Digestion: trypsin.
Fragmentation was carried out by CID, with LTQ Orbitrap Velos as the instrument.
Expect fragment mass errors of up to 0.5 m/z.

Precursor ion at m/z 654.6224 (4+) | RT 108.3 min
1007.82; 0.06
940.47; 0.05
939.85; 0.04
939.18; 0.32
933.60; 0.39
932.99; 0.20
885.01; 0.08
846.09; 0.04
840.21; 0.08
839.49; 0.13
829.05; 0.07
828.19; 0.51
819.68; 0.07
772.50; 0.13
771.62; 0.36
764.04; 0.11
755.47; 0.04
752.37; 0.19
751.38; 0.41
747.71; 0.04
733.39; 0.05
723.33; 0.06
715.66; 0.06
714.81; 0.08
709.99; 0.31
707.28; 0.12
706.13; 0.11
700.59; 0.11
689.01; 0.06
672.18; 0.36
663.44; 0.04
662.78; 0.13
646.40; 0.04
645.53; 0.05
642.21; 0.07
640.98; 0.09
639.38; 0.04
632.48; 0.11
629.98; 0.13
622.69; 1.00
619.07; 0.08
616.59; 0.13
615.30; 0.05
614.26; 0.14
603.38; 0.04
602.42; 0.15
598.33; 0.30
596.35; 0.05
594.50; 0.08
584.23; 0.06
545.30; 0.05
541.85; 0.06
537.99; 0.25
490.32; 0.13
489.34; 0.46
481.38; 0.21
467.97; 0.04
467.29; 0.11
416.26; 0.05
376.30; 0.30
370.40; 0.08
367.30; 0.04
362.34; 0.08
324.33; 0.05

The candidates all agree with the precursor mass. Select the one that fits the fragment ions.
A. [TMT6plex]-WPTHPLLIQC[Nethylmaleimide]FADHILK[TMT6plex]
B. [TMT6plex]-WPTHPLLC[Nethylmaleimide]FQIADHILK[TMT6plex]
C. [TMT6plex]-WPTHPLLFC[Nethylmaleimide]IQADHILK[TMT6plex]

Answer: A
Series b and y, matched ions: 22 for A, 20 for B and 20 for C.

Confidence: 99%
Explained peaks: 376.30 (y1+) | 489.34 (y2+) | 602.42 (y3+) | 370.40 (y4++) | 714.81 (y9++) | 771.62 (y10++) | 828.19 (y11++) | 932.99 (y13++) | 622.69 (y13+++) | 416.26 (b1+) | 614.26 (b3+) | 751.38 (b4+) | 481.38 (b6++) | 537.99 (b7++) | 594.50 (b8++) | 846.09 (b11++) | 939.18 (b13++) | 672.18 (b14+++) | 709.99 (b15+++) | 596.35 (b3-H2O+) | 733.39 (b4-H2O+) | 490.32 (y2+ 13C) | 603.38 (y3+ 13C) | 615.30 (b3+ 13C) | 752.37 (b4+ 13C)